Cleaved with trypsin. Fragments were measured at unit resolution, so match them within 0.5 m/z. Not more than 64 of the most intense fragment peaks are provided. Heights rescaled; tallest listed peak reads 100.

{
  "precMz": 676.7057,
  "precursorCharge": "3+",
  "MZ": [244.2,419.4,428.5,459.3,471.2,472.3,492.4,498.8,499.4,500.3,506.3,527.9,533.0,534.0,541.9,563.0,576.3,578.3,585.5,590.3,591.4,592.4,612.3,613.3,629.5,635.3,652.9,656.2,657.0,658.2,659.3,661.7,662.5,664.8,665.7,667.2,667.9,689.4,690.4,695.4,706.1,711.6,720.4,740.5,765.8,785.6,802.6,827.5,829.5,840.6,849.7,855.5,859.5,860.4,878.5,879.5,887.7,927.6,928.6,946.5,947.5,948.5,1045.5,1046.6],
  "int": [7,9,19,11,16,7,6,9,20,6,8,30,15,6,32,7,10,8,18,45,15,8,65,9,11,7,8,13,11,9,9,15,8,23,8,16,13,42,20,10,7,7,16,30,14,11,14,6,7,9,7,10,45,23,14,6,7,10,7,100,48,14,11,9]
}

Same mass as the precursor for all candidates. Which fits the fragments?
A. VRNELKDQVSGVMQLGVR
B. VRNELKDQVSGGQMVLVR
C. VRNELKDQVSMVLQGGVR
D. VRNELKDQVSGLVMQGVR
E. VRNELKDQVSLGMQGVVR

D - VRNELKDQVSGLVMQGVR. Count of matched b and y ions: 17 for A, 17 for B, 16 for C, 21 for D and 15 for E.

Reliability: near certain
Annotation: 428.5 is b7++; 459.3 is y4; 492.4 is b8++; 499.4 is b4; 500.3 is b4 isotope; 533.0 is b9-H2O++; 541.9 is b9++; 576.3 is b10-H2O++; 585.5 is b10++; 590.3 is y5; 591.4 is y5 isotope; 612.3 is b5; 613.3 is b5 isotope; 689.4 is y6; 690.4 is y6 isotope; 740.5 is b6; 765.8 is y14++; 785.6 is b14++; 802.6 is y7; 827.5 is a7; 840.6 is b15-H2O++; 849.7 is b15++; 855.5 is b7; 859.5 is y8; 860.4 is y8 isotope; 927.6 is b17++; 946.5 is y9; 947.5 is y9 isotope; 1045.5 is y10; 1046.6 is y10 isotope